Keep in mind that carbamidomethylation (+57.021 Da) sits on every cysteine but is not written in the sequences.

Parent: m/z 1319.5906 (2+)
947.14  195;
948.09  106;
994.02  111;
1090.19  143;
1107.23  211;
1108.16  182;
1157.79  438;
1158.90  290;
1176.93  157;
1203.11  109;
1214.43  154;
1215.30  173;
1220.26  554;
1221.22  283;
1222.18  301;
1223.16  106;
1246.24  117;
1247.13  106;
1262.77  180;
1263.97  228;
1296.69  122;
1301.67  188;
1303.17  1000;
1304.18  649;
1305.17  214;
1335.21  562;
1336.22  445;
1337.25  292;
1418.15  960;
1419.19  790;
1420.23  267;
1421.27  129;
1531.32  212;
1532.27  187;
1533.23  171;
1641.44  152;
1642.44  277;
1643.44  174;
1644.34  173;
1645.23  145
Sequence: LPGYGMCTNIIN(+0.98)GGLECGGQGPDTR (confidence 60%) / other (confidence 40%)
Observed mass: 2637.167 Da
Annotation: 947.14 y9+, 1246.24 y12+ +GLE, 1303.17 y13+ +G, 1418.15 y14+ +N(+0.98), 1531.32 y15+ +I, 1214.43 y23++, 1262.77 y24++ +P, 994.02 b9+, 1107.23 b10+ +I, 1220.26 b11+ +I, 1335.21 b12+ +N(+0.98), 1090.19 b10-NH3+, 1203.11 b11-NH3+, 948.09 y9+ isotope, 1108.16 b10+ isotope, 1221.22 b11+ isotope, 1247.13 y12+ isotope, 1304.18 y13+ isotope, 1336.22 b12+ isotope, 1419.19 y14+ isotope, 1532.27 y15+ isotope

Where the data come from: The protease here was trypsin. The peptide ions were fragmented by CID. Fragment tolerance: 0.5 m/z.